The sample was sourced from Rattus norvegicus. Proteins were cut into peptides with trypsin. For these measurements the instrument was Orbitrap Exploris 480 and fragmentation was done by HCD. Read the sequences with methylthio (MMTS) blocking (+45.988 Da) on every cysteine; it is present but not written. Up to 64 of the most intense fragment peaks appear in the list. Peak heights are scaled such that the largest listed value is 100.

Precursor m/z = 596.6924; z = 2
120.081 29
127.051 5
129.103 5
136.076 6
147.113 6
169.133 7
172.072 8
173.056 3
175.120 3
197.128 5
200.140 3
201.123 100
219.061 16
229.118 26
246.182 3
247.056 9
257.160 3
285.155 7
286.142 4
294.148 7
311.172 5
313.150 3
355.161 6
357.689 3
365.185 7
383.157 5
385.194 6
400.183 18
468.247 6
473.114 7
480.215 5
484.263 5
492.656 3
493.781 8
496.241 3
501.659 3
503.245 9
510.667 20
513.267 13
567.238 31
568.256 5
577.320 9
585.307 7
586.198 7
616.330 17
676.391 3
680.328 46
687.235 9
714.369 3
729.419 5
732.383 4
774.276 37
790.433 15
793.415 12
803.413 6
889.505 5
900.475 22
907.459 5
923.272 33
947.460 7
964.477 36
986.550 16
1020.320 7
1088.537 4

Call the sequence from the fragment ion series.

In neutral form, the 2+ precursor at m/z 596.6924 has a mass of 1191.370 Da.

y ions, from the C-terminus, starting at water plus a proton (19.018):
y1 175.120: +156.102 = R
y3 473.114: +297.994 = maybe C(+45.99) + C(+45.99)
y4 586.198: +113.084 = L/I
y5 687.235: +101.037 = T
y6 774.276: +87.041 = S
y7 923.272: +148.996 = C(+45.99)
y8 1020.320: +97.048 = P
Gap between the last y ion and the whole peptide (MH+): 172.06 = a mass that would fit D + G

That gives [gap 172.06]PCSTL[gap 297.994]R; these steps do not settle the rest. Mass does not tell L from I, so L stands for either.

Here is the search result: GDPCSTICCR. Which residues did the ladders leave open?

- GD: calculated 172.048, observed 172.06
- C(mmts)C(mmts): calculated 297.994, observed 297.994
The whole peptide comes to 1191.367 Da, against 1191.370 measured.

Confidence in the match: very high
Peak annotations:
y1: 175.120
y3: 473.114
y4: 586.198
y5: 687.235
y6: 774.276
y7: 923.272
y8: 1020.320
y8(2+): 510.667
b2: 173.056
y8-H2O(2+): 501.659